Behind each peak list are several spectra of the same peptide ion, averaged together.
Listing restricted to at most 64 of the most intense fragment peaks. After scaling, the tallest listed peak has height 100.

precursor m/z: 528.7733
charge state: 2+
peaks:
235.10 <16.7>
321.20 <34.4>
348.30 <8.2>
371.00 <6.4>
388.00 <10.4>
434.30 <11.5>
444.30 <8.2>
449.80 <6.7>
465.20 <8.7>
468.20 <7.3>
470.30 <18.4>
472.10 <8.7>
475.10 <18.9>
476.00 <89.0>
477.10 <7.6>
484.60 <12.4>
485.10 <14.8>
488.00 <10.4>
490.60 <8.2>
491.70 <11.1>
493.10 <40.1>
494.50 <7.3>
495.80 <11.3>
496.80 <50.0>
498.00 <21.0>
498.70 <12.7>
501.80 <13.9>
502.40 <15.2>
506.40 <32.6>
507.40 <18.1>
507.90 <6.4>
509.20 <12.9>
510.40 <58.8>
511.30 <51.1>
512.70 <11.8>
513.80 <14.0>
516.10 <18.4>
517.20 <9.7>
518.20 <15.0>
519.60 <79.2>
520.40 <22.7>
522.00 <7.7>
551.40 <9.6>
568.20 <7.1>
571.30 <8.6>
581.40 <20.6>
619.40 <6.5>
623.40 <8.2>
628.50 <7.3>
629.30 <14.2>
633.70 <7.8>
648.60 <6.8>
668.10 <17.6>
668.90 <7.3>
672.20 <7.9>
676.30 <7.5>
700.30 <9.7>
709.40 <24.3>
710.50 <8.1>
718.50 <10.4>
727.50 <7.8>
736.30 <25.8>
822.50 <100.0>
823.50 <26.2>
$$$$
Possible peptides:
1. SM(ox)LQFLSSK, 99%
Elemental formula: C46H77N11O15S | Calculated mass: 1055.5321 Da | Source protein: U3 small nucleolar RNA-associated protein 22 (utp22, O94676) | Protein positions: 365-373 | Residues the ladder does not order: S1-M2, S7-K9
Peak labels:
y7: 822.50
p-H2O++: 519.60
y3: 321.20
b6: 736.30
y6: 709.40
y5: 581.40
b2: 235.10
y4: 434.30
b5: 623.40
b3: 348.30
y6 isotope: 710.50

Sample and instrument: Species of origin: Schizosaccharomyces pombe. Fragmentation used: CID. Low-resolution MS/MS; allow 0.5 m/z on fragment masses.